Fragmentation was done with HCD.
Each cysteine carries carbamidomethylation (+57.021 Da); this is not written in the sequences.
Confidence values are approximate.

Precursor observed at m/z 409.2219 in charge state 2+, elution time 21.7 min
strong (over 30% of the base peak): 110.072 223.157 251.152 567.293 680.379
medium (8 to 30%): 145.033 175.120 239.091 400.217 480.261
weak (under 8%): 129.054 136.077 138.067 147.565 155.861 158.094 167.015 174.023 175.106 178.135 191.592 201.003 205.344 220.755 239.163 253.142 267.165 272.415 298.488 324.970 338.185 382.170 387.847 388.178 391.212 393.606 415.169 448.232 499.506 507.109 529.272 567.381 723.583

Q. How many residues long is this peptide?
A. 7 residues long.

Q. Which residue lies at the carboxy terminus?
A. Arginine (R)

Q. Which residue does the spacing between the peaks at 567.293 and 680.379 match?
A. The match is leucine or isoleucine (L/I): gap 113.086, residue mass 113.084.

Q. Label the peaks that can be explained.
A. 175.120 y1 +R, 567.293 y5, 680.379 y6 +L, 251.152 b2 +HL, 338.185 b3 +S, 480.261 b5 +AA, 158.094 y1-NH3, 391.212 b4-H2O, 223.157 a2, 400.217 precursor-H2O 2+, 110.072 Imm-H, 136.077 Imm-Y

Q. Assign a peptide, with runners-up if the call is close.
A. HLSAAYR
Reliability: highly likely
Runners-up: none close

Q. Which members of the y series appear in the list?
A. y1, y5 and y6.

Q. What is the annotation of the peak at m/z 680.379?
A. The signal at m/z 680.379 is annotated y6: the last 6 residues (LSAAYR), charge 1+.

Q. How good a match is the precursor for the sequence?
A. The calculated m/z equals 409.2194; accordingly, the error equals +6.1 ppm.

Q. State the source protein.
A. Dual specificity calcium/calmodulin-dependent 3',5'-cyclic nucleotide phosphodiesterase 1C (PDE1C, Q14123), residues 301 to 307.